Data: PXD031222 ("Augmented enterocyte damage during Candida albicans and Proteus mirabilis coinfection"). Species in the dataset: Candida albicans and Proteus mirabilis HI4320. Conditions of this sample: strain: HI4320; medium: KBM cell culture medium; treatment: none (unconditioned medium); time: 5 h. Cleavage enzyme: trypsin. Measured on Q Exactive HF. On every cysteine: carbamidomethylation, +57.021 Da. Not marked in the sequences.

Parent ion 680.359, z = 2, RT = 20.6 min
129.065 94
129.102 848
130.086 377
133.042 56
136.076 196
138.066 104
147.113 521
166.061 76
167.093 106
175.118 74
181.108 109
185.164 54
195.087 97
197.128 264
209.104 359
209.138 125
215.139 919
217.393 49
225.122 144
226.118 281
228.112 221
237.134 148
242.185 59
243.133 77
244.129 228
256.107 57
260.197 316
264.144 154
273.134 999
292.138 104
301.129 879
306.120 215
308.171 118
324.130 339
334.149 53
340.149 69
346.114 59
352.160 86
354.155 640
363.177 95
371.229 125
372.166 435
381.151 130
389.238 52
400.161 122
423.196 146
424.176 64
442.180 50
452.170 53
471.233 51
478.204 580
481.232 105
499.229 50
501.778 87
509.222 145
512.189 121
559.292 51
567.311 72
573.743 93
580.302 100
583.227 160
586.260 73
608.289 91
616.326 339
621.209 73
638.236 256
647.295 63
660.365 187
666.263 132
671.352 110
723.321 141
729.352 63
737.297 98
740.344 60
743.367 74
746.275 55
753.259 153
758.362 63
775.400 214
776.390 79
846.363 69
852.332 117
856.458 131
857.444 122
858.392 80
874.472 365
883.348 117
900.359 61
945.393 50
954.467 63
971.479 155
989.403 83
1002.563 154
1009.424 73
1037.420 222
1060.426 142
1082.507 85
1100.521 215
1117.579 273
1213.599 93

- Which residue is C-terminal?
  K (lysine).

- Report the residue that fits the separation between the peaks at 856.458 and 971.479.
  The interval measures 115.021 and matches aspartate (D), residue mass 115.027.

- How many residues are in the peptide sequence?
  The peptide is 11 residues long.

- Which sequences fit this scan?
  EIDKVDRDELK
Estimated probability: 99%

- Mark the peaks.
  147.113 (y1), 260.197 (y2), 389.238 (y3), 660.365 (y5), 775.400 (y6), 874.472 (y7), 1002.563 (y8), 501.778 (y8²⁺), 1117.579 (y9), 559.292 (y9²⁺), 243.133 (b2), 856.458 (b7), 971.479 (b8), 1100.521 (b9), 1213.599 (b10), 129.102 (y1-H2O), 130.086 (y1-NH3), 242.185 (y2-H2O), 371.229 (y3-H2O), 758.362 (y6-NH3), 857.444 (y7-NH3), 225.122 (b2-H2O), 340.149 (b3-H2O), 567.311 (b5-H2O), 954.467 (b8-NH3), 1082.507 (b9-H2O), 215.139 (a2), 671.352 (precursor-H2O²⁺)

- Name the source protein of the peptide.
  PTS system glucose-specific EIICB component (ptsG, B4F2E0, Proteus mirabilis), residues 431 to 441.